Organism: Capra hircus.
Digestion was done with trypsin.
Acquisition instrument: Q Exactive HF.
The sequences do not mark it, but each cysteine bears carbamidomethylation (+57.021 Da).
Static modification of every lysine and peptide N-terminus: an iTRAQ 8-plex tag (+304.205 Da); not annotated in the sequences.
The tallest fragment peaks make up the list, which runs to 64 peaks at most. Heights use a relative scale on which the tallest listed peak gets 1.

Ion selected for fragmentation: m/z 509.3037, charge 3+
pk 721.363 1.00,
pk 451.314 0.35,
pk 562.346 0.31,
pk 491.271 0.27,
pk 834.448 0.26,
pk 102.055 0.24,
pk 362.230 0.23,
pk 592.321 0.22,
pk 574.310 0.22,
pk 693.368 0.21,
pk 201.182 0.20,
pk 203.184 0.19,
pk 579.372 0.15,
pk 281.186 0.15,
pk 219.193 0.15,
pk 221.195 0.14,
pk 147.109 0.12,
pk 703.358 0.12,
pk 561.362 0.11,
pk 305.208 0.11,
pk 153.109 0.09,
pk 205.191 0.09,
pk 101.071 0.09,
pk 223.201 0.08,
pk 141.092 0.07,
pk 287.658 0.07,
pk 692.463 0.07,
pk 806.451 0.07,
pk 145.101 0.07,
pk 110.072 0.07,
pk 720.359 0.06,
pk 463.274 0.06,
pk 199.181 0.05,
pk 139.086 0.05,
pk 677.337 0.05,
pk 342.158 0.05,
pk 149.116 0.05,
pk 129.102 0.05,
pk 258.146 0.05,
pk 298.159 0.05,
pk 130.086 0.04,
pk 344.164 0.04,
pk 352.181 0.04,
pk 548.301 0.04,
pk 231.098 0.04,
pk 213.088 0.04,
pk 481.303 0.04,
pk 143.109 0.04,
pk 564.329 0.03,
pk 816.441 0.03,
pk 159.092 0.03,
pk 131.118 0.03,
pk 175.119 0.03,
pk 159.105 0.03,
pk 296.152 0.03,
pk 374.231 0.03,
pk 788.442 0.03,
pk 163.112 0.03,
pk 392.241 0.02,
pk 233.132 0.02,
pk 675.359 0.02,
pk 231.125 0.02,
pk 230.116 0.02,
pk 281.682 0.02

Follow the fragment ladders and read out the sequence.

Precursor (3+) at m/z 509.3037: neutral mass 1524.889 Da.

y ions in order from the C-terminus, measured from water plus a proton (19.018):
y1 451.314: +432.296 = K(+304.21)
y2 579.372: +128.058 = Q
y3 692.463: +113.091 = L/I
MH+ exceeds the last y ion by 833.43, corresponding to a stretch that the mass alone does not identify

b ladder, read from the N-terminal end, beginning with a proton (1.007):
b1 362.230: +361.223 = G with the terminal +304.21
b2 491.271: +129.041 = E
b3 592.321: +101.050 = T
b4 721.363: +129.042 = E
b5 834.448: +113.085 = L/I
Remaining mass between the last b ion and MH+ - H2O: 673.44 = a stretch that the mass alone does not identify

It matches GETELIQK, which is 1524.897 Da by calculation. The ladders do not distinguish L from I.

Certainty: 99%
Matched peaks: [(451.314, "y1"), (579.372, "y2"), (692.463, "y3"), (362.230, "b1"), (491.271, "b2"), (592.321, "b3"), (721.363, "b4"), (834.448, "b5"), (561.362, "y2-H2O"), (562.346, "y2-NH3"), (281.682, "y2-NH3++"), (574.310, "b3-H2O"), (703.358, "b4-H2O"), (816.441, "b5-H2O"), (463.274, "a2"), (564.329, "a3"), (693.368, "a4"), (806.451, "a5"), (213.088, "internal ET-H2O"), (231.098, "internal ET"), (101.071, "Imm-Q"), (102.055, "Imm-E"), (305.208, "tag ion")]